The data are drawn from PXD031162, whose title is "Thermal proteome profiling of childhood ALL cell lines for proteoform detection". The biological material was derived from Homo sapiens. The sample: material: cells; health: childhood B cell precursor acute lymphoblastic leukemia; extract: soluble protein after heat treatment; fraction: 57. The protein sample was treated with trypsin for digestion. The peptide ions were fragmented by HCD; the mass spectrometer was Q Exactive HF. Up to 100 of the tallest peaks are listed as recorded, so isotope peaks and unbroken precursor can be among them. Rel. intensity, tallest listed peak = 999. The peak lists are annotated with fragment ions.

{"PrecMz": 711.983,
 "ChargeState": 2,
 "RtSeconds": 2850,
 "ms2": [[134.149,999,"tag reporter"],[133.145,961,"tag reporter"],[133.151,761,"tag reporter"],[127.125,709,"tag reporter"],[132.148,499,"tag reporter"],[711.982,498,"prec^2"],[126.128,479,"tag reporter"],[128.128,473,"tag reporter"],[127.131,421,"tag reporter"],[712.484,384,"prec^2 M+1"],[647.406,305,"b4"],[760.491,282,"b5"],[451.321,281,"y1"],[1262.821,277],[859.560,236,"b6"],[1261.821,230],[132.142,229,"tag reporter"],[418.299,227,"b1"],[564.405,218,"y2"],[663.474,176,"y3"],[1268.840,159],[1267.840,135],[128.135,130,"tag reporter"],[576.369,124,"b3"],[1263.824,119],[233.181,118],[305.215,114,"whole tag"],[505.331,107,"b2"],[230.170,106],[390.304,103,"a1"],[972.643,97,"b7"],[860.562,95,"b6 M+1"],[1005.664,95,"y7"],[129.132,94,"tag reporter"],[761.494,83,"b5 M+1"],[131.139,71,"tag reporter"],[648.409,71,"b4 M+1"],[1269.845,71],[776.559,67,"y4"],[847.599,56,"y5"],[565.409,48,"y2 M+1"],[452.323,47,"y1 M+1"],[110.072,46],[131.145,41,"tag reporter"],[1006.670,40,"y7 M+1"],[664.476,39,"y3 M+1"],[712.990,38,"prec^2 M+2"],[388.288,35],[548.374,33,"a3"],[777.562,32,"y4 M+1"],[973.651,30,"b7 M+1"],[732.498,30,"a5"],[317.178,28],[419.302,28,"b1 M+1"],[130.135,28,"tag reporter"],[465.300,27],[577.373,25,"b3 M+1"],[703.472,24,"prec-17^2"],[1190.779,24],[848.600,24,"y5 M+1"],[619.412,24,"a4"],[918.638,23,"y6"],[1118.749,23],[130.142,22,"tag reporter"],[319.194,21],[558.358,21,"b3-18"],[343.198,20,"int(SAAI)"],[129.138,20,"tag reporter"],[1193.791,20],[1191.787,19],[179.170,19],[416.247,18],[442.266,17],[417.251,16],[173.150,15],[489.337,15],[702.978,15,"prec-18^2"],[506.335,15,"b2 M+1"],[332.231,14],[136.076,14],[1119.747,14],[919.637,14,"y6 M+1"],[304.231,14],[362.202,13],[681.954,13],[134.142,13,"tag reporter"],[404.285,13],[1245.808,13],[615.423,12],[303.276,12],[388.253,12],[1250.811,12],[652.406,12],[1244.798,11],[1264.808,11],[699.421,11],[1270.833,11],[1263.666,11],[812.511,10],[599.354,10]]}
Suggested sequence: (+304.21)-LSAAIVLK(+304.21) (0.99)
Bond coverage: 7 of 7
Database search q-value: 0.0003
Neutral mass: 1421.951 Da